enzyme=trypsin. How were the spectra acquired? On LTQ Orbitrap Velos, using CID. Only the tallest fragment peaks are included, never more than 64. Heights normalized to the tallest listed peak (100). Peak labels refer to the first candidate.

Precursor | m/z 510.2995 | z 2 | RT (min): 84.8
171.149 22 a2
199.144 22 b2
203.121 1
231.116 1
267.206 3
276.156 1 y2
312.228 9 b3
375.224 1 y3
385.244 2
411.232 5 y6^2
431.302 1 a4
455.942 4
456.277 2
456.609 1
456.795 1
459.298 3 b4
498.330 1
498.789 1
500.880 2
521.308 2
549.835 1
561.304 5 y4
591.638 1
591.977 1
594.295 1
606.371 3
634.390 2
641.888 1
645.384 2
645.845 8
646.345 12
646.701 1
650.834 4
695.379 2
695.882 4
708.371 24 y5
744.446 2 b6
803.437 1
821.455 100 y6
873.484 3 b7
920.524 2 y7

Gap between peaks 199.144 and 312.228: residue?
The spacing of 113.084 matches leucine or isoleucine (L/I), whose residue mass is 113.084.

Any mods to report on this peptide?
Nope.

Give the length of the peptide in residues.
The peptide has 8 residues.

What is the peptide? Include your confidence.
VVLFWVEK
Chance of being right: 0.99

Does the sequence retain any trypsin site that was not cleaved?
No missed cleavages.

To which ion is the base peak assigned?
That's y6 at m/z 821.455, in other words the last 6 residues (LFWVEK), charge 1+.